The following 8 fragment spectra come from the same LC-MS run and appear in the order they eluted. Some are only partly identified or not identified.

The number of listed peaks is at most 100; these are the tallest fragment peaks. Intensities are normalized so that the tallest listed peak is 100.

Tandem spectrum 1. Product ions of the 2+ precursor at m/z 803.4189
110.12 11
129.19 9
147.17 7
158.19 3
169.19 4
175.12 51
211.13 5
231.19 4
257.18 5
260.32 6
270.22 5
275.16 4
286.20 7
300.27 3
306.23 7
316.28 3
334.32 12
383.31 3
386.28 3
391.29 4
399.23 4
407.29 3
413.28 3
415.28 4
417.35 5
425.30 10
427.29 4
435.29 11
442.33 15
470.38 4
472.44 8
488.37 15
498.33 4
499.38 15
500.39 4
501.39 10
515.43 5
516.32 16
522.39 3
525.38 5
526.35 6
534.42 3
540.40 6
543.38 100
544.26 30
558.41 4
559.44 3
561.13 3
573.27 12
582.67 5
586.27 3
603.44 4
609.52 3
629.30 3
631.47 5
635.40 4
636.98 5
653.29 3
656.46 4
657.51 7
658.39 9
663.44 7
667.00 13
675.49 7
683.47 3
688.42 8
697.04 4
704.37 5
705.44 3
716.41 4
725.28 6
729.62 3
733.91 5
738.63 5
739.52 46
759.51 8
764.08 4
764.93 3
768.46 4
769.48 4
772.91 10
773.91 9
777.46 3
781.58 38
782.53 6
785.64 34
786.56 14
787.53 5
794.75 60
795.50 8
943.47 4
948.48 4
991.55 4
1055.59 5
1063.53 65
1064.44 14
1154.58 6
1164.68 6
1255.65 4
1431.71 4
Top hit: [+26.0157]-IGHTVEREDTPAVR 0.85
Theoretical neutral mass: 1604.8271 Da
Intensity explained: 54%
Order not shown by the fragments: G2-H3, R7-E8, P11-A12
Peak identities:
| m/z | ion |
|---|---|
| 175.12 | y1 |
| 442.33 | y4 |
| 543.38 | y5 |
| 658.39 | y6 |
| 943.47 | y8 |
| 472.44 | y8^2 |
| 733.91 | y13^2 |
| 334.32 | b3 |
| 435.29 | b4 |
| 534.42 | b5 |
| 663.44 | b6 |
| 948.48 | b8 |
| 1063.53 | b9 |
| 1164.68 | b10 |
| 667.00 | b12^2 |
| 1431.71 | b13 |
| 158.19 | y1-17 |
| 257.18 | y2-17 |
| 425.30 | y4-17 |
| 525.38 | y5-18 |
| 526.35 | y5-17 |
| 769.48 | y7-18 |
| 1055.59 | y9-17 |
| 1154.58 | y10-17 |
| 1255.65 | y11-17 |
| 316.28 | b3-18 |
| 417.35 | b4-18 |
| 516.32 | b5-18 |
| 169.19 | a2 |
| 306.23 | a3 |
| 407.29 | a4 |
| 635.40 | a6 |
| 794.75 | precursor-18^2 |
| 110.12 | Imm-H |
| 544.26 | y5 iso1 |
| 1064.44 | b9 iso1 |

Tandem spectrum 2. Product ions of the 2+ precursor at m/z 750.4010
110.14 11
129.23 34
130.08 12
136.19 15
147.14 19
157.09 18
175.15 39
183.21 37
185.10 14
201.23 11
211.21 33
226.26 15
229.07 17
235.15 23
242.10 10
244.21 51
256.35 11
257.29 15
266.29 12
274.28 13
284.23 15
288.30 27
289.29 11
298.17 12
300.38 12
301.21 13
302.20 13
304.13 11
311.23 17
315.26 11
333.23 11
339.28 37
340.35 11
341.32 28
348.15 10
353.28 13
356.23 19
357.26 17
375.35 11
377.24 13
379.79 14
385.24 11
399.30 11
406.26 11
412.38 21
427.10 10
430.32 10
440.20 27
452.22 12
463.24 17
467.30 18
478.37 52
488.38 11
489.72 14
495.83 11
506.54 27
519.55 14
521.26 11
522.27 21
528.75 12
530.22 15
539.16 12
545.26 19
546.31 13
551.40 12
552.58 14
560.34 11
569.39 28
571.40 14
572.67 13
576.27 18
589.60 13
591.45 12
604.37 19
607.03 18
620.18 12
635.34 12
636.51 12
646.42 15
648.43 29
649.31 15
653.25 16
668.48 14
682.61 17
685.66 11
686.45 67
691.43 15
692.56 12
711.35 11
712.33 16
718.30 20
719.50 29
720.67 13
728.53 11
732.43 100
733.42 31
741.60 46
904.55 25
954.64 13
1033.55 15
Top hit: [+26.0157]-LAQQEGQAGIPHPK 0.90
Theoretical neutral mass: 1498.7892 Da
Intensity explained: 27%
Order not shown by the fragments: L1-A2, G6-Q7, P11-H12
Peak identities:
| m/z | ion |
|---|---|
| 147.14 | y1 |
| 244.21 | y2 |
| 478.37 | y4 |
| 591.45 | y5 |
| 648.43 | y6 |
| 719.50 | y7 |
| 904.55 | y9 |
| 1033.55 | y10 |
| 211.21 | b2 |
| 339.28 | b3 |
| 467.30 | b4 |
| 129.23 | y1-18 |
| 635.34 | b6-18 |
| 183.21 | a2 |
| 311.23 | a3 |
| 741.60 | precursor-18^2 |
| 110.14 | Imm-H |
| 649.31 | y6 iso1 |
| 720.67 | y7 iso1 |

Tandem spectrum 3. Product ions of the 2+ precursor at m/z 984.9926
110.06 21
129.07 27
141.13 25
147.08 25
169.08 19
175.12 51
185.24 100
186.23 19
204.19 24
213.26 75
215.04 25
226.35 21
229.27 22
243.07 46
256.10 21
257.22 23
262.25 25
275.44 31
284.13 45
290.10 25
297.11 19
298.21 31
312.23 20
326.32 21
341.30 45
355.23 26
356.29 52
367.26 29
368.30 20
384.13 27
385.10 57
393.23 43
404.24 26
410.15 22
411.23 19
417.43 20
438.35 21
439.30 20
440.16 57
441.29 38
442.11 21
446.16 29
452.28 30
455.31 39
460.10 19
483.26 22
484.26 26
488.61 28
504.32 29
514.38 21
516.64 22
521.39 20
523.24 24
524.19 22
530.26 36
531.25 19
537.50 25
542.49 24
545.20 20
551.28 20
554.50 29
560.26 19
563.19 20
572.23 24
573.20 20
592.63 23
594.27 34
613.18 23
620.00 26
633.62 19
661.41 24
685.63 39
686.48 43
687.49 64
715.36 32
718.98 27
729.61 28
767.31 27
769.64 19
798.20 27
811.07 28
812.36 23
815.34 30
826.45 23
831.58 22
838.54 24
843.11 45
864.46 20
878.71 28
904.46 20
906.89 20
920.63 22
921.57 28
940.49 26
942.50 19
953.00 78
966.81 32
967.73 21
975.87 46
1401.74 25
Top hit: VIAGNLTDNEVQK[+57.0215]HMDK 0.75
Peak identities:
| m/z | ion |
|---|---|
| 147.08 | y1 |
| 262.25 | y2 |
| 393.23 | y3 |
| 530.26 | y4 |
| 715.36 | y5 |
| 942.50 | y7 |
| 1401.74 | y11 |
| 815.34 | y13^2 |
| 213.26 | b2 |
| 284.13 | b3 |
| 341.30 | b4 |
| 455.31 | b5 |
| 129.07 | y1-18 |
| 826.45 | y6-17 |
| 438.35 | b5-17 |
| 551.28 | b6-17 |
| 185.24 | a2 |
| 975.87 | precursor-18^2 |
| 110.06 | Imm-H |

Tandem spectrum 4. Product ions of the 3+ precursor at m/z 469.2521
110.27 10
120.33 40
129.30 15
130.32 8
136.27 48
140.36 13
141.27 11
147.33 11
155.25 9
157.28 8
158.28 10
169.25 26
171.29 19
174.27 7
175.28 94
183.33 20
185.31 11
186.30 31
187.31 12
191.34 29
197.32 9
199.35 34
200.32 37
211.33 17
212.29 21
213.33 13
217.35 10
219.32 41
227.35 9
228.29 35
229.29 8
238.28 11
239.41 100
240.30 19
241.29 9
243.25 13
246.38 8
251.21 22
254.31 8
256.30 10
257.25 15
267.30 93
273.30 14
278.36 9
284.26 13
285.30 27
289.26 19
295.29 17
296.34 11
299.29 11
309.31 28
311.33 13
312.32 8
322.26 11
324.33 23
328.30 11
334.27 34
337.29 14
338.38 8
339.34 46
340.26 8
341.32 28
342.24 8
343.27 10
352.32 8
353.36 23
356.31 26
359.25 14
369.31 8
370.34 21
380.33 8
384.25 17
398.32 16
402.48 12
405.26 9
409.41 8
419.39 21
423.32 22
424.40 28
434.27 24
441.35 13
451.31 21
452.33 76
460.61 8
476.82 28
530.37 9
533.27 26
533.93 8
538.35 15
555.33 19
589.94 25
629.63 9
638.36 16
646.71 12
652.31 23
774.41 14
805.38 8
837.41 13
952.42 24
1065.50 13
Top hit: INLLDK[+57.0215]NDFTR 0.90
Theoretical neutral mass: 1404.7361 Da
Intensity explained: 25%
Order not shown by the fragments: I1-N2, F9-T10
Peak identities:
| m/z | ion |
|---|---|
| 175.28 | y1 |
| 423.32 | y3 |
| 538.35 | y4 |
| 652.31 | y5 |
| 837.41 | y6 |
| 419.39 | y6^2 |
| 952.42 | y7 |
| 476.82 | y7^2 |
| 1065.50 | y8 |
| 533.27 | y8^2 |
| 589.94 | y9^2 |
| 228.29 | b2 |
| 341.32 | b3 |
| 285.30 | b5^2 |
| 157.28 | y1-18 |
| 324.33 | b3-17 |
| 200.32 | a2 |
| 120.33 | Imm-F |

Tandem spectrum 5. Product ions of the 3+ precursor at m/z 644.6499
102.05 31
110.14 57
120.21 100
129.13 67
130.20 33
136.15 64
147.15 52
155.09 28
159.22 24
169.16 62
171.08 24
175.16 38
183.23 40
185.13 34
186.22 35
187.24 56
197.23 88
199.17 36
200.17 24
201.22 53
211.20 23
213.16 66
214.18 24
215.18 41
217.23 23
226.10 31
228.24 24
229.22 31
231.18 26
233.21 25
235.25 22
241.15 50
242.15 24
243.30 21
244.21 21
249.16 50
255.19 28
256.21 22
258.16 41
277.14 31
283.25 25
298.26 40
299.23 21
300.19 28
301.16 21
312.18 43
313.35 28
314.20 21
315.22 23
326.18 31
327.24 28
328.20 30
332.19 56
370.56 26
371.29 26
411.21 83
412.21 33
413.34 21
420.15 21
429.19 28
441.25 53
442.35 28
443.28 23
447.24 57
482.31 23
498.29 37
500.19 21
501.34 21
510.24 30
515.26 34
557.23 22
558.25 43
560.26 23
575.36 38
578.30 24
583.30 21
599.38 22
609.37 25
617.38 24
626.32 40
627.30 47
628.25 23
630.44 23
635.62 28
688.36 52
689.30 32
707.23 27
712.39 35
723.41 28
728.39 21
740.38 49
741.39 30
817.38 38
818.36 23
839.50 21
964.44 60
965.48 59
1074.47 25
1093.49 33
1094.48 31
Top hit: [+26.0157]-TLAEGQNVEFEIQDGQK 0.70
Peak identities:
| m/z | ion |
|---|---|
| 147.15 | y1 |
| 332.19 | y3 |
| 447.24 | y4 |
| 575.36 | y5 |
| 688.36 | y6 |
| 817.38 | y7 |
| 964.44 | y8 |
| 1093.49 | y9 |
| 241.15 | b2 |
| 312.18 | b3 |
| 441.25 | b4 |
| 498.29 | b5 |
| 626.32 | b6 |
| 740.38 | b7 |
| 839.50 | b8 |
| 420.15 | b8^2 |
| 558.25 | b10^2 |
| 129.13 | y1-18 |
| 429.19 | y4-18 |
| 557.23 | y5-18 |
| 213.16 | a2 |
| 120.21 | Imm-F |
| 741.39 | b7 iso1 |
| 818.36 | y7 iso1 |

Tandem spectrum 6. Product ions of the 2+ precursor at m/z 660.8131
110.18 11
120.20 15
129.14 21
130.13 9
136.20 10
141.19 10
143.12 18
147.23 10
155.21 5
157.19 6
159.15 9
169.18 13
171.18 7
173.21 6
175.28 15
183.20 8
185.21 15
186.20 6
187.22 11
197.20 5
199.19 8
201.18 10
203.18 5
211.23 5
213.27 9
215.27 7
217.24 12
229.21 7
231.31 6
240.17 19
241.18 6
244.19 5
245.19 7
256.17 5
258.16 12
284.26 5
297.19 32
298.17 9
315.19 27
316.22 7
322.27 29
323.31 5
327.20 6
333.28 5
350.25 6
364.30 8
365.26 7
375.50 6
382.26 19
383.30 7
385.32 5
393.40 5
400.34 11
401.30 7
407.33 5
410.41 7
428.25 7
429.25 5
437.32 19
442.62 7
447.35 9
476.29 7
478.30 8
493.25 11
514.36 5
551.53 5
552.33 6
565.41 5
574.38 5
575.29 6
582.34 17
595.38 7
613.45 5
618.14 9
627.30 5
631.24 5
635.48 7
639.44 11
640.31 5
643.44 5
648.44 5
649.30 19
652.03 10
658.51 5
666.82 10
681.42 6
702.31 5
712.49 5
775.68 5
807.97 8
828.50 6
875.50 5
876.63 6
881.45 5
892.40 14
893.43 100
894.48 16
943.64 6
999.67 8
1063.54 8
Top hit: EQGIPFPN[+0.9840]DFR 0.98
Theoretical neutral mass: 1319.6146 Da
Intensity explained: 37%
Order not shown by the fragments: E1-Q2, P5-F6
Peak identities:
| m/z | ion |
|---|---|
| 175.28 | y1 |
| 322.27 | y2 |
| 437.32 | y3 |
| 552.33 | y4 |
| 649.30 | y5 |
| 893.43 | y7 |
| 447.35 | y7^2 |
| 1063.54 | y9 |
| 258.16 | b2 |
| 315.19 | b3 |
| 428.25 | b4 |
| 157.19 | y1-18 |
| 631.24 | y5-18 |
| 875.50 | y7-18 |
| 240.17 | b2-18 |
| 297.19 | b3-18 |
| 400.34 | a4 |
| 652.03 | precursor-18^2 |
| 120.20 | Imm-F |
| 894.48 | y7 iso1 |

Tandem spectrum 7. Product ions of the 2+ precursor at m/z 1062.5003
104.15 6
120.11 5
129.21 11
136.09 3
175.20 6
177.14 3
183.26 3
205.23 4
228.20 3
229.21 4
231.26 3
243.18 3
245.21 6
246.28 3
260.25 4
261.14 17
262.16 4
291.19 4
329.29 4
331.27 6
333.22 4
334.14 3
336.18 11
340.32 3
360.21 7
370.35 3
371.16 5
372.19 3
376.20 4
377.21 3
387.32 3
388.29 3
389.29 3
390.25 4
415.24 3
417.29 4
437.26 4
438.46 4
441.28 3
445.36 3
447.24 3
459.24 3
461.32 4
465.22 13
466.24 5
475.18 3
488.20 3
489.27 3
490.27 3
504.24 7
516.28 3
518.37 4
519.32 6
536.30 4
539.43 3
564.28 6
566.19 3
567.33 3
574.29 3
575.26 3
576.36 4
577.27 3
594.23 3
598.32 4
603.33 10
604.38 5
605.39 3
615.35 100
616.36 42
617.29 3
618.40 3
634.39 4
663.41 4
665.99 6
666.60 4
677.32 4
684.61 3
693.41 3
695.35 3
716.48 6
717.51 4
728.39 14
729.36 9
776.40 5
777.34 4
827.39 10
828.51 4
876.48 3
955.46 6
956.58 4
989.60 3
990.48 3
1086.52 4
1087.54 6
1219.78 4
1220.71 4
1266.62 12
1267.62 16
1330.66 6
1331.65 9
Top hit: GFMEVETPM[+15.9949]MQVIPGGASAR 0.90; alternatively GFMEVETPMM[+15.9949]QVIPGGASAR 0.05
Theoretical neutral mass: 2122.9850 Da
Intensity explained: 47%
Order not shown by the fragments: G1-F2, P8-M9, G16-A17, S18-A19
Peak identities, assuming the first:
| m/z | ion |
|---|---|
| 175.20 | y1 |
| 333.22 | y3 |
| 461.32 | y5 |
| 518.37 | y6 |
| 615.35 | y7 |
| 728.39 | y8 |
| 827.39 | y9 |
| 955.46 | y10 |
| 1086.52 | y11 |
| 1330.66 | y13 |
| 205.23 | b2 |
| 336.18 | b3 |
| 465.22 | b4 |
| 564.28 | b5 |
| 693.41 | b6 |
| 228.20 | y2-18 |
| 598.32 | y7-17 |
| 447.24 | b4-18 |
| 776.40 | b7-18 |
| 177.14 | a2 |
| 437.26 | a4 |
| 536.30 | a5 |
| 104.15 | Imm-M |
| 120.11 | Imm-F |
| 466.24 | b4 iso1 |
| 616.36 | y7 iso1 |
| 828.51 | y9 iso1 |
| 956.58 | y10 iso1 |

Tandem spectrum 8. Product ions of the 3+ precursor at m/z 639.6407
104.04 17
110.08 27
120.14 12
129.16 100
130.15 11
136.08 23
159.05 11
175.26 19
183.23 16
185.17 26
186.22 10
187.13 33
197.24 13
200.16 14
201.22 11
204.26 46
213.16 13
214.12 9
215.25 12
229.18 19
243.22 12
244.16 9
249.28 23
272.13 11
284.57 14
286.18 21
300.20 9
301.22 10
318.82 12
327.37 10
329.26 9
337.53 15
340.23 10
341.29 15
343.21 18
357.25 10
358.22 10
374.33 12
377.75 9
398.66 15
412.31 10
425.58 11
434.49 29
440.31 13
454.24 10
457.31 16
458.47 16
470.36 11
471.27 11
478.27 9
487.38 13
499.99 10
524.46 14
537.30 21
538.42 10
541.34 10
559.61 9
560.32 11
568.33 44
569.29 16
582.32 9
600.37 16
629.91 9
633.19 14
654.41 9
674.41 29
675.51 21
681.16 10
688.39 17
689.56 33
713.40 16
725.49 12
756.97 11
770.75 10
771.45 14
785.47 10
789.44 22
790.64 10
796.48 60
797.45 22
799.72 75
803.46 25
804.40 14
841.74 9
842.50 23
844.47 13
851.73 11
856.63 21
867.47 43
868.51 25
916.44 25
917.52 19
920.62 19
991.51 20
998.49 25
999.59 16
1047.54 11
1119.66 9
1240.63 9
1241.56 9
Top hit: GAGLPDGLADMLANSDAGAAK at M+2 0.35; alternatively GAGLPDGLADMLAN[+0.9840]SDAGAAK at M+1 0.15
Peak identities, assuming the first:
| m/z | ion |
|---|---|
| 582.32 | y12^2 |
| 674.41 | y14^2 |
| 568.33 | b7 |
| 867.47 | b10 |
| 434.49 | b10^2 |
| 998.49 | b11 |
| 499.99 | b11^2 |
| 785.47 | b17^2 |
| 329.26 | y4-17 |
| 129.16 | b2 or y1-18 |
| 633.19 | precursor-18^3 |
| 104.04 | Imm-M |
| 569.29 | b7 iso1 |
| 868.51 | b10 iso1 |
| 999.59 | b11 iso1 |

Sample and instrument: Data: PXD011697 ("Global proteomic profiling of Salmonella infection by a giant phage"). Source organism: Salmonella phage SPN3US. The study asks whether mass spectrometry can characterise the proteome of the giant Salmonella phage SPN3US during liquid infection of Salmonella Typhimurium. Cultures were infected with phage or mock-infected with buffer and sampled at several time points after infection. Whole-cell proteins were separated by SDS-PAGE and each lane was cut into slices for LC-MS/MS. The sample: material: cells; medium: M9CA medium with glucose. Enzymatic digestion was performed using trypsin. Analysis was carried out on Orbitrap Fusion Lumos. Fragment tolerance: 0.5 m/z.